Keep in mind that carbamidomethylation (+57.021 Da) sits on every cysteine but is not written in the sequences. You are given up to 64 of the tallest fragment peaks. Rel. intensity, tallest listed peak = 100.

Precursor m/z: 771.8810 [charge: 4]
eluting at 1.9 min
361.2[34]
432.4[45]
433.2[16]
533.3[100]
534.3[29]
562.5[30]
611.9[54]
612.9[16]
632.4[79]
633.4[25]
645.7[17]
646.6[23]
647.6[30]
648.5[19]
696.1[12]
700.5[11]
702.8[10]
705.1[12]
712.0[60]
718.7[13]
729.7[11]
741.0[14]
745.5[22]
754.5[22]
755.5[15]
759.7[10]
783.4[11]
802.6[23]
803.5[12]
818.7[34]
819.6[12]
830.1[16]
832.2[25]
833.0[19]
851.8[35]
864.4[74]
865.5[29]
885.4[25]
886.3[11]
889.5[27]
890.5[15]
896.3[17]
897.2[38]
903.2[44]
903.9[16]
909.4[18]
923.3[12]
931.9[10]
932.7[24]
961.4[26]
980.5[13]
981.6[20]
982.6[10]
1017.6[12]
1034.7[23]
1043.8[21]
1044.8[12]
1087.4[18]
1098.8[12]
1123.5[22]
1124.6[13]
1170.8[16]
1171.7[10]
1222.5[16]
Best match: HEIISEAEAE[Methyl]VAEIQEQFQSGLVTAGER
Confidence: 55%
Other contenders: HE[Methyl]IISEAEAEVAEIQEQFQSGLVTAGER, probability 10%; HEIISE[Methyl]AEAEVAEIQEQFQSGLVTAGER, probability 10%; HEIISEAE[Methyl]AEVAEIQEQFQSGLVTAGER, probability 10%
Precursor neutral mass: 3083.495 Da
Explained peaks under the best match:
361.2,y3+
432.4,y4+
433.2,y4+ isotope
533.3,y5+
534.3,y5+ isotope
562.5,b10++
611.9,b11++
632.4,y6+
633.4,y6+ isotope
647.6,b12++
712.0,b13++
745.5,y7+
802.6,y8+
803.5,y8+ isotope
832.2,y15++
889.5,y9+
890.5,y9+ isotope
897.2,b16++
961.4,b17++
980.5,b9+
981.6,y18++
1017.6,y10+
1034.7,b18++
1098.8,b19++
1123.5,b10+
1124.6,b10+ isotope
1170.8,b21++

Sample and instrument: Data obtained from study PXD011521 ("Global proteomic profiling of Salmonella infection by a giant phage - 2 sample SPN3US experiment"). Digestion protease: trypsin. These spectra were measured on LTQ Orbitrap Velos. Expect fragment mass errors of up to 0.5 m/z.